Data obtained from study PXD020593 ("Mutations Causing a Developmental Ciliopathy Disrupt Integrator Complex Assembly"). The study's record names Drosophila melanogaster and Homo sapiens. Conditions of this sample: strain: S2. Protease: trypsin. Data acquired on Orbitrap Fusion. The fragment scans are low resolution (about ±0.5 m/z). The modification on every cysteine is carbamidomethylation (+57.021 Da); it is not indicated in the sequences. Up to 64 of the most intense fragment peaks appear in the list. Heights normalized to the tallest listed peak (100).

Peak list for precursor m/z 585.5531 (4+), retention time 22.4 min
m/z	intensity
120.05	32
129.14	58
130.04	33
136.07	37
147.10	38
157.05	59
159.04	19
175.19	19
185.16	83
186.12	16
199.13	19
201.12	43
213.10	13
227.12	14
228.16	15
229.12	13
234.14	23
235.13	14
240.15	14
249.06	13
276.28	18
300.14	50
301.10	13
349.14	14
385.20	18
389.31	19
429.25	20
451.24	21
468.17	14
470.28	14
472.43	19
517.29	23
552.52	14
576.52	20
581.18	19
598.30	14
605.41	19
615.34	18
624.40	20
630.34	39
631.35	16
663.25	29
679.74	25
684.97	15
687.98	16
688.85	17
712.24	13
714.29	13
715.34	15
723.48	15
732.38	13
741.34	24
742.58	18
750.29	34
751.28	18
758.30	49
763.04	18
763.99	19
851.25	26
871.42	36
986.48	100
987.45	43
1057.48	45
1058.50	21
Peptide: QKDIIDGKYWQLTSSNLDSK (near certain)
Modified residues: none
Explained intensity: 27%
Bond coverage: 9 of 19
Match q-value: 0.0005
Order taken from the database: Q1-I5, D6-W10, S15-L17
Annotation: b2 2+ or y1-H2O = 129.14 | imm(Y) = 136.07 | y1 = 147.10 | imm(W) = 159.04 | y3 2+ = 175.19 | y2 = 234.14 | y3 = 349.14 | b4-NH3 = 468.17 | b5 = 598.30 | b10-H2O 2+ = 615.34 | b10 2+ = 624.40 | y6 = 663.25 | b11 2+ = 688.85 | y7 = 750.29 | y7 isotope = 751.28 | y8 = 851.25 | y15 2+ = 871.42